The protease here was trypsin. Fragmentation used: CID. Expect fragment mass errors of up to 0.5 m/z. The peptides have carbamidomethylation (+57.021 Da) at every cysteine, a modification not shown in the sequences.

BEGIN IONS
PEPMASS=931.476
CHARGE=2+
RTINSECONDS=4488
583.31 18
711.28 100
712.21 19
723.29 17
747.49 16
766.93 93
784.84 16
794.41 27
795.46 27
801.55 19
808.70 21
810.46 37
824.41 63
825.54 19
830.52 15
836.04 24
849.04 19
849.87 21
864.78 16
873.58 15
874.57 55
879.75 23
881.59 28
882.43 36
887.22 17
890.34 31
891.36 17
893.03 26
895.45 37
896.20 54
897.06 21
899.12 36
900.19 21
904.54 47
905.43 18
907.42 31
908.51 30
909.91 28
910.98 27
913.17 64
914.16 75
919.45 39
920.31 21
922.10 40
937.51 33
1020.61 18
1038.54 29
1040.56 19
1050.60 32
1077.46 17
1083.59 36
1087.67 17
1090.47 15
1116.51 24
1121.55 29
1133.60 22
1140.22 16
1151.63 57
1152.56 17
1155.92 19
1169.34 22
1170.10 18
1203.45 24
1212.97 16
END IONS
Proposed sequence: ELSPQDAALLIQMNYR (confidence 0.99)
Calculated monoisotopic mass: 1860.9404 Da; Bond coverage: 8 of 15; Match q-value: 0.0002; Observed mass: 1860.937 Da
Assignments:
| m/z | ion |
|---|---|
| 583.31 | y4+ |
| 711.28 | y5+ |
| 712.21 | y5+ 13C |
| 723.29 | b7-H2O+ |
| 766.93 | y13++ |
| 794.41 | b8-H2O+ |
| 810.46 | y14++ |
| 824.41 | y6+ |
| 825.54 | y6+ 13C |
| 907.42 | b9-H2O+ |
| 919.45 | y7-H2O+ |
| 920.31 | y7-H2O+ 13C |
| 937.51 | y7+ |
| 1020.61 | b10-H2O+ |
| 1038.54 | b10+ |
| 1050.60 | y8+ |
| 1121.55 | y9+ |
| 1133.60 | b11-H2O+ |
| 1151.63 | b11+ |
| 1152.56 | b11+ 13C |